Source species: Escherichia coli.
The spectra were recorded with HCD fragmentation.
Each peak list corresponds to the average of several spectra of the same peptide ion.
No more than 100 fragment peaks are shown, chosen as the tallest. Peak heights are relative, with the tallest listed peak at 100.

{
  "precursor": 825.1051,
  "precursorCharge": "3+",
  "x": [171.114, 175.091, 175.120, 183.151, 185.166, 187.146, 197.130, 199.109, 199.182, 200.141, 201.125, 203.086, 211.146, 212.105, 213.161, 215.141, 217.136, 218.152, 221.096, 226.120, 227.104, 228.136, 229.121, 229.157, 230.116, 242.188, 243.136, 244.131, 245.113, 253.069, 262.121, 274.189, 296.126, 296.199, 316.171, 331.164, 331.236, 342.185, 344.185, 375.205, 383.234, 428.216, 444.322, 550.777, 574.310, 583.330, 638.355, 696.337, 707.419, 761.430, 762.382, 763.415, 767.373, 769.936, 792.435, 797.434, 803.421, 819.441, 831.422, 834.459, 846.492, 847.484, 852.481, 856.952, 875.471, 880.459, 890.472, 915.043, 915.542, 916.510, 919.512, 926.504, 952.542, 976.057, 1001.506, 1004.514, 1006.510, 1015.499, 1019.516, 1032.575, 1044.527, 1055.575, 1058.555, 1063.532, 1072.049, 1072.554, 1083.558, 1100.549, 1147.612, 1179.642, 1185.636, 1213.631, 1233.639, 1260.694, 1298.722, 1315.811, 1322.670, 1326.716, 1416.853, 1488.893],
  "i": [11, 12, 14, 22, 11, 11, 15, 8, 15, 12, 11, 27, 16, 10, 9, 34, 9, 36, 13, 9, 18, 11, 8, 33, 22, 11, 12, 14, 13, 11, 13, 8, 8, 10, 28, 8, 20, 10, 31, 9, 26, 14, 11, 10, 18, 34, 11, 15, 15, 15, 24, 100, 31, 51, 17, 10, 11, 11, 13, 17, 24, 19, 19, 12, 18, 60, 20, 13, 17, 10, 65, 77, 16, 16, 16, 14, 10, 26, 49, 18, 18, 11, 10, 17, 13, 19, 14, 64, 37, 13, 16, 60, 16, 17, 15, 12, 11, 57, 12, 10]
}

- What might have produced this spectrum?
  Q(-17.03)LRDAEALYGLLKEEMGEILAK
Conf.: 99%

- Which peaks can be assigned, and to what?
  197.130 -> a2+, 200.141 -> y2-H2O+, 201.125 -> y2-NH3+, 218.152 -> y2+, 331.236 -> y3+, 444.322 -> y4+, 550.777 -> b10++, 574.310 -> y10++, 696.337 -> b6+, 761.430 -> y7+, 767.373 -> b7+, 792.435 -> b14++, 797.434 -> y14++, 819.441 -> parent-NH3+++, 856.952 -> b15++, 880.459 -> b8+, 890.472 -> y8+, 1001.506 -> y9-H2O+, 1006.510 -> b18-H2O++, 1015.499 -> b18++, 1019.516 -> y9+, 1063.532 -> b19-NH3++, 1072.049 -> b19++, 1072.554 -> a10+, 1100.549 -> b10+, 1147.612 -> y10+, 1185.636 -> a11+, 1213.631 -> b11+, 1260.694 -> y11+, 1298.722 -> a12+, 1326.716 -> b12+

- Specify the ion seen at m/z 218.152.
  m/z 218.152 is y2+: the last 2 residues (AK), charge 1+.

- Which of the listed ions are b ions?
  b6, b7, b8, b10, b11, b12, b14, b15, b18 and b19.